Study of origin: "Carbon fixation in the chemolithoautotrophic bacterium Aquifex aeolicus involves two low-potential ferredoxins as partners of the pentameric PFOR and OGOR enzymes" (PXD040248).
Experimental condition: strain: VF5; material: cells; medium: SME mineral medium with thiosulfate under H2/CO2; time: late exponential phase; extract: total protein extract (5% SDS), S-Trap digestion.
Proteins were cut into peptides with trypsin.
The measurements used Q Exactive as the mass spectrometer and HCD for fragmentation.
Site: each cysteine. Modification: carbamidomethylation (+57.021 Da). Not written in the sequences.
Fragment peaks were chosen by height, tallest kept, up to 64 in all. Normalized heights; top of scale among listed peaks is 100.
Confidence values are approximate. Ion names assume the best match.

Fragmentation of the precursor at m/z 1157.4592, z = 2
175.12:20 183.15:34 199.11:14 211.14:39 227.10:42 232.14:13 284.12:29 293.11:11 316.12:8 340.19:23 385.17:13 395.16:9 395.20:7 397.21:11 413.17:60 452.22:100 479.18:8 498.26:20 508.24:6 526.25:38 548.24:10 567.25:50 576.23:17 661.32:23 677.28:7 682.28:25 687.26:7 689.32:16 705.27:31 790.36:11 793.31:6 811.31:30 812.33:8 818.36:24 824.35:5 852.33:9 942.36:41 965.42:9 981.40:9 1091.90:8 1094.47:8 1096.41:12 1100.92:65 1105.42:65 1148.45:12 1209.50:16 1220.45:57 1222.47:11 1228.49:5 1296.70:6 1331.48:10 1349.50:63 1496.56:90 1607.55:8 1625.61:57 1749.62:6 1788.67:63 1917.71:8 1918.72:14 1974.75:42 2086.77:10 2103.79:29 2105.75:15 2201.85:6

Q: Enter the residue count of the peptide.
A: 19 residues.

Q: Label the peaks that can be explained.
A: 175.12 (y1), 232.14 (y2), 395.20 (y3), 452.22 (y4), 567.25 (y5), 682.28 (y6), 811.31 (y7), 942.36 (y8), 1105.42 (y9), 1220.45 (y10), 1349.50 (y11), 1496.56 (y12), 1625.61 (y13), 1788.67 (y14), 1917.71 (y15), 1974.75 (y16), 1100.92 (y18^2+), 211.14 (b2), 340.19 (b3), 397.21 (b4), 526.25 (b5), 689.32 (b6), 818.36 (b7), 965.42 (b8), 1094.47 (b9), 1209.50 (b10), 793.31 (y7-H2O), 1331.48 (y11-H2O), 2086.77 (y17-NH3), 1091.90 (y18-H2O^2+), 508.24 (b5-H2O), 183.15 (a2), 498.26 (a5), 661.32 (a6), 790.36 (a7), 1148.45 (parent-H2O^2+), 199.11 (int. PE-CO), 227.10 (int. PE), 284.12 (int. PEG), 293.11 (int. EY), 316.12 (int. EGE), 413.17 (int. PEGE), 479.18 (int. EGEY), 576.23 (int. PEGEY), 705.27 (int. PEGEYE), 1918.72 (y15 M+1)

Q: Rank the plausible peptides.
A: LPEGEYEFEDYMEDDGYGR
P(correct): 0.99
Competing matches: none found

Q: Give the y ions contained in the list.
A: y1, y2, y3, y4, y5, y6, y7, y8, y9, y10, y11, y12, y13, y14, y15, y16 and y18.

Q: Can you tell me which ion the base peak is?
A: The peak at m/z 452.22 comes from y4, that is, the last 4 residues (GYGR), charge 1+.

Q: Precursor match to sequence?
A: Taking 1157.4601 as the calculated m/z, the error equals -0.7 ppm.